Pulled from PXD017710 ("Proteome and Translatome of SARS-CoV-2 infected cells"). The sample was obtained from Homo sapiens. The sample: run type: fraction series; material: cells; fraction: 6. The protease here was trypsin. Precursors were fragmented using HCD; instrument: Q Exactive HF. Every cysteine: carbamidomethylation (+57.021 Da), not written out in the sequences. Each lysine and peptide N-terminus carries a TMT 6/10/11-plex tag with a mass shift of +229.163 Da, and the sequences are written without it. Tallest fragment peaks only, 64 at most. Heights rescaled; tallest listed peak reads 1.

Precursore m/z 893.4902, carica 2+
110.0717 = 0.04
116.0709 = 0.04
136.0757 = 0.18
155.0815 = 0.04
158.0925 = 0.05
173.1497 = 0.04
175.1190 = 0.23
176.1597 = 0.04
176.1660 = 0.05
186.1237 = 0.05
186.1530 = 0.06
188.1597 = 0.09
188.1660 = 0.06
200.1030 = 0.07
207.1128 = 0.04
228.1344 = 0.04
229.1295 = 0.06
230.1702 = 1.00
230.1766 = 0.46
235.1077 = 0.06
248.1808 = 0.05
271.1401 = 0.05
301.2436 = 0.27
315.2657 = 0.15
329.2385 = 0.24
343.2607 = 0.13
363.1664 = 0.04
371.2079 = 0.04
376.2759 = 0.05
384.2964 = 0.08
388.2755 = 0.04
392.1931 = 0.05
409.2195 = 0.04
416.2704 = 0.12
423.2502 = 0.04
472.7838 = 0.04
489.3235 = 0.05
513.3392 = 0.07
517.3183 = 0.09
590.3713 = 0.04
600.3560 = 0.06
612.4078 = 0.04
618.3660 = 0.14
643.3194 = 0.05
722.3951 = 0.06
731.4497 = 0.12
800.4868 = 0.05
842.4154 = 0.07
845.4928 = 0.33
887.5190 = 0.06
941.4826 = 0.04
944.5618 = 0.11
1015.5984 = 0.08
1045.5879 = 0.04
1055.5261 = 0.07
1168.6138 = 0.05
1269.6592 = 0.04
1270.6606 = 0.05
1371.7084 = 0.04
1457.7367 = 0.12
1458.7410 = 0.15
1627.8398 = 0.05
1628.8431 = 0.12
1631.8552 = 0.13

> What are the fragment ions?
136.0757	imm Y
158.0925	y1-NH3
175.1190	y1
200.1030	int AQ
207.1128	int AY-CO
228.1344	int LN
229.1295	y2-NH3
230.1702	whole tag
235.1077	int AY
271.1401	int AQA
301.2436	a1
329.2385	b1
363.1664	int QAY
388.2755	a2
392.1931	y3-NH3
409.2195	y3
416.2704	b2
489.3235	a3
517.3183	b3
590.3713	a4
600.3560	b4-H2O
618.3660	b4
643.3194	y5
731.4497	b5
842.4154	y7
845.4928	b6
941.4826	y8
944.5618	b7
1015.5984	b8
1055.5261	y9
1168.6138	y10
1269.6592	y11
1270.6606	y11 M+1
1457.7367	y13
1458.7410	y13 M+1

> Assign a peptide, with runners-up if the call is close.
VSTTLNVAQAYYAR, firm

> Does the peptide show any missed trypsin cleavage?
No missed cleavages.

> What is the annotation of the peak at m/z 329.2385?
m/z 329.2385, ion b1, the first residue (V), charge 1+.

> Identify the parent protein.
Unconventional myosin-Ib (MYO1B, O43795), residues 336 to 349.